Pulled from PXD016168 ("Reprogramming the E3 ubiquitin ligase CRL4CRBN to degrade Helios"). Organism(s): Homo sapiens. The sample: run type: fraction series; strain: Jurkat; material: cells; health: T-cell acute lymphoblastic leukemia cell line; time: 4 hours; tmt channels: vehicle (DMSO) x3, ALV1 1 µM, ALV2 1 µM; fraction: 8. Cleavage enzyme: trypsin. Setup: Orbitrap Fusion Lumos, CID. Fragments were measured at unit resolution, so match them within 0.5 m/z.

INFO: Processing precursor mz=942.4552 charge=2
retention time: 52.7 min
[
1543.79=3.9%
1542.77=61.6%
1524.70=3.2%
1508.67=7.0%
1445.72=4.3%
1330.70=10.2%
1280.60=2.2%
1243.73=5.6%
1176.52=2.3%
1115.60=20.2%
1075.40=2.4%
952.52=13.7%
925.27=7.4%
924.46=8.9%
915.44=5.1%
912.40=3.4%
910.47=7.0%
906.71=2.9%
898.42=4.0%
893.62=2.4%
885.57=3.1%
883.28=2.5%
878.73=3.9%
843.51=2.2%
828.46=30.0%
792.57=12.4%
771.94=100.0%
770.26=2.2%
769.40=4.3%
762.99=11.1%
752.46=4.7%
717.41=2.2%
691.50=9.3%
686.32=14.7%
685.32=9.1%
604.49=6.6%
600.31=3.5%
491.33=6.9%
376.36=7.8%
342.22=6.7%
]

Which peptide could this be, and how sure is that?
NNLPDSQYC[+57.0215]TSLDK[+229.1629] (confidence 99%)

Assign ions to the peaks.
y1 = 376.36; y2 = 491.33; y3 = 604.49; y4 = 691.50; y5 = 792.57; y6 = 952.52; y7 = 1115.60; y8 = 1243.73; y9 = 1330.70; y10 = 1445.72; y11 = 1542.77; y11^2+ = 771.94; y12^2+ = 828.46; y13^2+ = 885.57; b3 = 342.22; b7 = 769.40; b11 = 1280.60; b13 = 1508.67; y11-H2O = 1524.70; y11-H2O^2+ = 762.99; b7-NH3 = 752.46; b8-NH3 = 915.44; b9-NH3 = 1075.40; b10-NH3 = 1176.52; b7 13C = 770.26; y11 13C = 1543.79

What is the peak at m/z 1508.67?
m/z 1508.67 is due to b13, that is, the first 13 residues (NNLPDSQYCTSLD), charge 1+.

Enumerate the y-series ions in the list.
y1, y2, y3, y4, y5, y6, y7, y8, y9, y10, y11, y12 and y13.

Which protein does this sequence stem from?
Sentrin-specific protease 7 (SENP7, Q9BQF6), residues 308 to 321.